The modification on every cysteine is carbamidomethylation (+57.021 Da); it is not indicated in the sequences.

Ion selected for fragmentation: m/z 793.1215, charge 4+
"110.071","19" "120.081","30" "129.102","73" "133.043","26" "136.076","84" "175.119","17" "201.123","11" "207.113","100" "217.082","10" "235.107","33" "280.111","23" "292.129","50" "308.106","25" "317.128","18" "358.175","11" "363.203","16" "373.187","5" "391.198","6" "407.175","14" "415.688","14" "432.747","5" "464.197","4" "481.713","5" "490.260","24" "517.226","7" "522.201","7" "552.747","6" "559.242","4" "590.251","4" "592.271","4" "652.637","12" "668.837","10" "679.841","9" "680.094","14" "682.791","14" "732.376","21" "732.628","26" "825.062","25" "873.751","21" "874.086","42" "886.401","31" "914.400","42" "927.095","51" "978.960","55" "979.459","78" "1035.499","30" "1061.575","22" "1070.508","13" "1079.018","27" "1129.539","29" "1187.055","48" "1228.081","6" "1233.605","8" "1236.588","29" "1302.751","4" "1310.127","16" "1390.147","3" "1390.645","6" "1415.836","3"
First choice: AYGVCFVDTSLGKFFIGQFSDDRHCSR
Conf.: 0.99
PTMs: only the fixed ones | Formula: C140H205N39O42S2 | Calculated mass: 3168.4546 Da | Explained intensity: 76% | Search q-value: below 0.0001 | Source protein: DNA mismatch repair protein Msh6 (MSH6, P52701) | Residues: 555-581 | Residues whose order the peaks leave open: A1-Y2, G12-K13, F14-I16, G17-Q18, F19-D21, H24-S26
Annotated peaks: 207.11 a2; 136.08 imm(Y); 979.46 y16 2+ iso1; 978.96 y16 2+; 927.10 y23 3+; 292.13 b3; 1187.06 y20 2+; 874.09 y22 3+ iso1; 235.11 b2; 886.40 y14 2+; 120.08 imm(F); 1035.50 y17 2+; 1236.59 y21 2+; 1129.54 y19 2+; 1079.02 y18 2+; 133.04 imm(C(cam)); 308.11 CF internal; 280.11 CF-CO internal; 873.75 y22 3+; 110.07 imm(H); 317.13 GVC internal; 175.12 y1; 1310.13 y22 2+; 363.20 a4; 682.79 y11 2+; 407.18 y6-NH3 2+; 415.69 y6 2+; 1070.51 y18-NH3 2+; 201.12 SL internal; 358.18 y5 2+; 217.08 DT internal; 522.20 CFVD internal; 391.20 b4; 1390.65 y23 2+ iso1; 373.19 b4-H2O; 464.20 y7-H2O 2+; 559.24 y4; 590.25 y9 2+; 1390.15 y23 2+

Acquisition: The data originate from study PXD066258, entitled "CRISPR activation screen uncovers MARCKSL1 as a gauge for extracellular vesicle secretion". Sample source (organism): Homo sapiens. The proteins had been digested by trypsin. Fragmentation | HCD.